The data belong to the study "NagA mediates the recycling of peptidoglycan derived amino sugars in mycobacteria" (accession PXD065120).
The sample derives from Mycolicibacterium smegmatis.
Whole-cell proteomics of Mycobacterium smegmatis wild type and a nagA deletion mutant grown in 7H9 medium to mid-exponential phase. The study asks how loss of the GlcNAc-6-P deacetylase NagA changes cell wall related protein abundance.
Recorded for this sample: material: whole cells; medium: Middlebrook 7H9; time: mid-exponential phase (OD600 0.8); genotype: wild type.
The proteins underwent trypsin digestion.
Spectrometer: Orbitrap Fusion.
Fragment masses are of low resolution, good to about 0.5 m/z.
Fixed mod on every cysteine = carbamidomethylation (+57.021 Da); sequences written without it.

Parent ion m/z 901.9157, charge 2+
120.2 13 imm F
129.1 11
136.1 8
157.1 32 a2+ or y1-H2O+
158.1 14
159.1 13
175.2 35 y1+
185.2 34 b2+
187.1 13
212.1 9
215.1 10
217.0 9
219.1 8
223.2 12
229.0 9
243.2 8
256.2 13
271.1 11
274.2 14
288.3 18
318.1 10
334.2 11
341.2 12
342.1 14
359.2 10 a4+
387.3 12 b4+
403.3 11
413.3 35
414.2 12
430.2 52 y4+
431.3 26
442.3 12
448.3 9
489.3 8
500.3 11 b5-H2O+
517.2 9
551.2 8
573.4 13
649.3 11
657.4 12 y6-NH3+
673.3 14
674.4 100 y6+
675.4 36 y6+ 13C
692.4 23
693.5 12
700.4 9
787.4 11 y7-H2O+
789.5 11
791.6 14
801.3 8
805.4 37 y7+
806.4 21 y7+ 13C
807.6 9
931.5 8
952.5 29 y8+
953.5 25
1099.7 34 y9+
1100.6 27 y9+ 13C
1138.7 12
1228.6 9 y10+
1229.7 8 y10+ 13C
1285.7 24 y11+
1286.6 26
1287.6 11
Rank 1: LASDMGEFFMPFPGTR (prob. 0.99)
Elemental formula: C82H119N19O23S2
Precursor mass error: +0.0 ppm
Matched intensity: 49%
Backbone bonds with an ion: 10 of 15
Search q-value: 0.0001
Observed mass: 1801.817 Da
Residues whose order the peaks leave open: L1-A2, S3-D4, P11-F12, P13-T15